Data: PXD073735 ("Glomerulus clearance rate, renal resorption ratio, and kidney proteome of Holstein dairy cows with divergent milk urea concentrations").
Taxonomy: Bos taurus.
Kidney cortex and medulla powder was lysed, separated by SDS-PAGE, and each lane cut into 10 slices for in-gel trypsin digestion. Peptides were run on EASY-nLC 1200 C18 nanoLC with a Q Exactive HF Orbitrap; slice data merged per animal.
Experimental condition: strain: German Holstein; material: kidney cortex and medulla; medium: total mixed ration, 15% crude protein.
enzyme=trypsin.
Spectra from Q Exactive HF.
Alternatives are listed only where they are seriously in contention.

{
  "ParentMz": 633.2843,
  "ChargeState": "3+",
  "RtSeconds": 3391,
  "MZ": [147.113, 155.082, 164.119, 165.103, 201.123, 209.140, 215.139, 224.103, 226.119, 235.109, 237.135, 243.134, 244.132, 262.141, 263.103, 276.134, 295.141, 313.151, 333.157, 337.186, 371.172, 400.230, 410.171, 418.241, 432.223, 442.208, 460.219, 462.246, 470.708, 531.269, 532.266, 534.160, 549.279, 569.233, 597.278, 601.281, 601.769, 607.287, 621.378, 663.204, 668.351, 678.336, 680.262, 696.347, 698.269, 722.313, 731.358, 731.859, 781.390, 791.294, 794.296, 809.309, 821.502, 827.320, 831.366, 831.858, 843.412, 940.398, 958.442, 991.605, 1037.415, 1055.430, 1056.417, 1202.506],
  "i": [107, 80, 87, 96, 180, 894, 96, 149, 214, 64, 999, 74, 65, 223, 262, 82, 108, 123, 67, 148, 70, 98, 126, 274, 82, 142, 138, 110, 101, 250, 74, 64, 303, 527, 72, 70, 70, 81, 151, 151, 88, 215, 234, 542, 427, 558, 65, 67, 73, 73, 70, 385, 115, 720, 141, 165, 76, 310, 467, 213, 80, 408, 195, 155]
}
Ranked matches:
1) HVPGASFFDIEEC[Trioxidation]RDK: 90%
Mods: trioxidation on C13 | Chemical formula: C81H120N22O29S | Precursor mass error: -0.1 ppm | Matched intensity: 70% | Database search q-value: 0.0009 | Species: Bos taurus | Observed mass: 1896.831 Da | Stretches of unproven order: H1-V2, P3-A5
Peak assignments: b2+ at 237.135, a2+ at 209.140, y6+ at 827.320, b7+ at 696.347, y4+ at 569.233, b9+ at 958.442, y8+ at 1055.430, y6-H2O+ at 809.309, y7+ at 940.398, b6+ at 549.279, y3+ at 418.241, int. FD at 263.103, b6-H2O+ at 531.269, y5-H2O+ at 680.262, y2+ at 262.141, b7-H2O+ at 678.336, int. PGA at 226.119, y9+ at 1202.506, y14++ at 831.366, int. PGASF at 460.219, int. FFD at 410.171, int. PGAS at 313.151, b5+ at 462.246, y1+ at 147.113, y7++ at 470.708, y3-H2O+ at 400.230, int. IE-CO at 215.139, a7+ at 668.351, int. PGASFF at 607.287, y8-H2O+ at 1037.415, int. PG at 155.082, b8+ at 843.412, int. IE at 243.134, y2-H2O+ at 244.132, int. SF at 235.109